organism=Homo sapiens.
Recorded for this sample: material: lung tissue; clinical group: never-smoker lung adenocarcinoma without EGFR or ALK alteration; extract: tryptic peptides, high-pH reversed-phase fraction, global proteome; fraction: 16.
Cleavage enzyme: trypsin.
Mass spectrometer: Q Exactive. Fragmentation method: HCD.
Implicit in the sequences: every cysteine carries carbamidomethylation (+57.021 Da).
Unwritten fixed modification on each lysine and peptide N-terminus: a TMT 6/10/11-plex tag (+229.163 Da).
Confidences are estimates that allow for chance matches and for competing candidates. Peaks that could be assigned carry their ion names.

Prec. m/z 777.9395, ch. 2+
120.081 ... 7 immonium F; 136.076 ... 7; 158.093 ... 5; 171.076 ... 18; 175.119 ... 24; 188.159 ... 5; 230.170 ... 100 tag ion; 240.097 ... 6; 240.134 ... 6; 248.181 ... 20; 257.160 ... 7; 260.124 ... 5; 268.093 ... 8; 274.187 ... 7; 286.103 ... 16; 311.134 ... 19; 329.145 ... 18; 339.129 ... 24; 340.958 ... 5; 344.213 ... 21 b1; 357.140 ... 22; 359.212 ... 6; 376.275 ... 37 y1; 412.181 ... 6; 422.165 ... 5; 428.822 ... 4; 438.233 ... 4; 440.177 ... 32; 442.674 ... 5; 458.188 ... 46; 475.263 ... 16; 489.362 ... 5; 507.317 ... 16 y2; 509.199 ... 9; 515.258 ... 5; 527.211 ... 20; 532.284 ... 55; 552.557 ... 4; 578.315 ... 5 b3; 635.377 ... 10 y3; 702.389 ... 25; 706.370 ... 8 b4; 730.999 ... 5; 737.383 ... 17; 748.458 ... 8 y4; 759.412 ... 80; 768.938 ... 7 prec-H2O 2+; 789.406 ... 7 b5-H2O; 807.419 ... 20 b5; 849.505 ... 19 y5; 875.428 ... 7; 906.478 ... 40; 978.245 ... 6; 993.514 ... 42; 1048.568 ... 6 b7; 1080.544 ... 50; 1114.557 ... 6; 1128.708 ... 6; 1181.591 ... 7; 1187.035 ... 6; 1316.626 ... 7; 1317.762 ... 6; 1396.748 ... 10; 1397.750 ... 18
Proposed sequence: NSFQTLQMK (very strong)
Modified residues: only the fixed ones; Molecular formula: C63[13C]8H117N15[15N]2O19S; Monoisotopic mass: 1553.8641 Da; Precursor error: +0.2 ppm; Explained intensity: 26%; Cleavages seen: 7 of 8; Protein: Diamine oxidase [copper-containing] (AOC1, P19801); Residues: 527-535; Taxon: Homo sapiens